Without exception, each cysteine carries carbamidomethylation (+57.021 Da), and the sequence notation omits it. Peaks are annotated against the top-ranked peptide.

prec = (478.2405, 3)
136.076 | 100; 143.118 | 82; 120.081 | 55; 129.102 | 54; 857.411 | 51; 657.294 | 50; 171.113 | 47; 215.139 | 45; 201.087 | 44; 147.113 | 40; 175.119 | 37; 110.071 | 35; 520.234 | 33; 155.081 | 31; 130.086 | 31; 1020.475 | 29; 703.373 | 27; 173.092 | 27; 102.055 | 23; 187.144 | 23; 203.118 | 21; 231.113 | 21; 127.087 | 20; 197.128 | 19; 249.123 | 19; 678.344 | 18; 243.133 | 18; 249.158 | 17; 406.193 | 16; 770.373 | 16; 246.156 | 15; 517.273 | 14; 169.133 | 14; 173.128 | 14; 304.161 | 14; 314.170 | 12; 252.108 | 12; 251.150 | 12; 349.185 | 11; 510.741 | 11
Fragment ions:
  147.113 y1 +K
  406.193 y4 +SGD
  520.234 y5 +N
  657.294 y6 +H
  770.373 y7 +I
  857.411 y8 +S
  1020.475 y9 +Y
  510.741 y9^2+
  171.113 b2 +VA
  129.102 y1-H2O
  130.086 y1-NH3
  252.108 y5-NH3^2+
  143.118 a2
  173.092 internal AE-CO
  201.087 internal AE
  215.139 internal EL-CO
  243.133 internal EL
  251.150 internal IH
  314.170 internal AEL
  102.055 Imm-E
  110.071 Imm-H
  136.076 Imm-Y
First choice: VAELYSIHNSGDK, very strong
Mods: none; Molecular formula: C62H97N17O22; Theoretical neutral mass: 1431.6994 Da; Error: +0.2 ppm; Intensity explained: 67%; Bonds covered: 8 of 12; Protein: Cytospin-A (SPECC1L, Q69YQ0); Protein positions: 590-602; Organism: Homo sapiens; Order not shown by the fragments: V1-A2, E3-L4, S10-D12

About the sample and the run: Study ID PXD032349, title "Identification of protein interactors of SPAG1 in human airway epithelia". Source species: Homo sapiens. Proteolytic enzyme: trypsin. Spectra were recorded on Q Exactive HF using HCD fragmentation.